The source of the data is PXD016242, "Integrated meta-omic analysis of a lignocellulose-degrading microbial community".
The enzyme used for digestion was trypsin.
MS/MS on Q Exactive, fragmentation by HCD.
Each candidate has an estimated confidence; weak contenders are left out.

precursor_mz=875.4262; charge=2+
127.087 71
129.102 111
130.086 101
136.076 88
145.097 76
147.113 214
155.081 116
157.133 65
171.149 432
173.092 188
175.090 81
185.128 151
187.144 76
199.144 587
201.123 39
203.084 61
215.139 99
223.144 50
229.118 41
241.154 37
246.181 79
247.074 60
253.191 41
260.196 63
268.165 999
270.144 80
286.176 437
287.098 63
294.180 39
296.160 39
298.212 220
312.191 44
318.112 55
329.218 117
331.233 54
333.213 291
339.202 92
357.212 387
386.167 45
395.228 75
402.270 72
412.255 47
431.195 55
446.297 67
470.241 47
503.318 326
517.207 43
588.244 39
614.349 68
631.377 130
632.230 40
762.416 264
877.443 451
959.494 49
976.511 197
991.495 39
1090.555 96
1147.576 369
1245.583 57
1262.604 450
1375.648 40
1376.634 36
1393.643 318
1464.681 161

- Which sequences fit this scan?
  1. ATLAMDGNVDMQGLSVK (prob. 0.99)

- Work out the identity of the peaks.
  m/z 147.113: y1
m/z 246.181: y2
m/z 333.213: y3
m/z 446.297: y4
m/z 503.318: y5
m/z 631.377: y6
m/z 762.416: y7
m/z 877.443: y8
m/z 976.511: y9
m/z 1090.555: y10
m/z 1147.576: y11
m/z 1262.604: y12
m/z 1393.643: y13
m/z 1464.681: y14
m/z 173.092: b2
m/z 286.176: b3
m/z 357.212: b4
m/z 129.102: y1-H2O
m/z 130.086: y1-NH3
m/z 614.349: y6-NH3
m/z 1245.583: y12-NH3
m/z 155.081: b2-H2O
m/z 268.165: b3-H2O
m/z 339.202: b4-H2O
m/z 470.241: b5-H2O
m/z 145.097: a2
m/z 329.218: a4
m/z 157.133: internal-LA-CO
m/z 175.090: internal-AM-CO
m/z 185.128: internal-LA
m/z 187.144: internal-TL-CO
m/z 201.123: internal-LS
m/z 203.084: internal-AM
m/z 215.139: internal-TL
m/z 247.074: internal-MD
m/z 287.098: internal-DGN
m/z 318.112: internal-AMD
m/z 386.167: internal-DGNV
m/z 431.195: internal-LAMD

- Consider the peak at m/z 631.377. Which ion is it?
  m/z 631.377 is assigned as y6, that is, the last 6 residues (QGLSVK), charge 1+.